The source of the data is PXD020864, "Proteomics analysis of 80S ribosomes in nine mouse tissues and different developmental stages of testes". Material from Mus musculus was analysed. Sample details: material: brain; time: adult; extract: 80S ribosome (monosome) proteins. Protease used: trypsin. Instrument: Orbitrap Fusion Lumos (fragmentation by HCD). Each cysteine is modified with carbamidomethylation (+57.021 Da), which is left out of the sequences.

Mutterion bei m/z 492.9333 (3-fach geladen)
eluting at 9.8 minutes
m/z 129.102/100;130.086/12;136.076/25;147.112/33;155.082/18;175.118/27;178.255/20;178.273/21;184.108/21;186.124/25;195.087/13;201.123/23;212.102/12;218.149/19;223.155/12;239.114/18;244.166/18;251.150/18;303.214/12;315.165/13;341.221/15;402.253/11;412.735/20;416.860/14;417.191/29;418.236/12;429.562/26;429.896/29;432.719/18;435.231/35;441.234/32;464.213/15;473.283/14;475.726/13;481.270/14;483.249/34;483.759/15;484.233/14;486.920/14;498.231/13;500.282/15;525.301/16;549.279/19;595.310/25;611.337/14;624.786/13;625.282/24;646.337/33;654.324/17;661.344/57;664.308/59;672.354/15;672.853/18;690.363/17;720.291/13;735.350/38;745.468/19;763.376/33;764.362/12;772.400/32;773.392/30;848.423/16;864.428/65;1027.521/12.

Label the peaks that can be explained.
147.112 y1 +K; 549.279 y4 +NCK; 664.308 y5 +D; 763.376 y6 +V; 864.428 y7 +T; 432.719 y7²⁺; 646.337 y11²⁺; 186.124 b2 +GK; 500.282 b5 +INS; 129.102 y1-H2O; 130.086 y1-NH3; 315.165 int INS

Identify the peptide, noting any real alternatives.
GKINSITVDNCKK (99%)

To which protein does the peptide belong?
Adenylyl cyclase-associated protein 1 (Cap1, P40124), residues 364 to 376.

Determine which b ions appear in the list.
b2 and b5.

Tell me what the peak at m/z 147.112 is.
The identity of the m/z 147.112 peak is y1: the last residue (K), charge 1+.